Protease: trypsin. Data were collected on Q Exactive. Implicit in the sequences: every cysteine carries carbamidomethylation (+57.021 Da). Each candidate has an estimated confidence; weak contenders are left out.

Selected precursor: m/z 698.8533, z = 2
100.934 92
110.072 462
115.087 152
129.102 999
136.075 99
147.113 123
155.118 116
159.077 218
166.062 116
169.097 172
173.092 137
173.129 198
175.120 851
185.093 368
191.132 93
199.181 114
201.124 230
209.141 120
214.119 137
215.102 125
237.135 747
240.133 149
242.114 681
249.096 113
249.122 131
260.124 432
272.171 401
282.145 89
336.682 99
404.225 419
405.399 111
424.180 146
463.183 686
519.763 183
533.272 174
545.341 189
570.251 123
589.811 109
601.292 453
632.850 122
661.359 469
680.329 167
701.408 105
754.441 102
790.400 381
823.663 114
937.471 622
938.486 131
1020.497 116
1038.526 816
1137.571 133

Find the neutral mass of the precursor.
1395.692 Da, where the mass equals 2 times (m/z − 1.00728).

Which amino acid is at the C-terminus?
Arginine, symbol R.

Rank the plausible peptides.
#1 SATVTFEKESAAR - confident

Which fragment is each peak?
159.08 -> b2, 173.09 -> internal AT, 173.13 -> internal TV-28, 175.12 -> y1, 201.12 -> internal TV, 242.11 -> b3-18, 249.12 -> internal TF, 260.12 -> b3, 404.23 -> y4, 519.76 -> y9^2, 533.27 -> y5, 661.36 -> y6, 790.40 -> y7, 937.47 -> y8, 1020.50 -> y9-18, 1038.53 -> y9, 1137.57 -> y10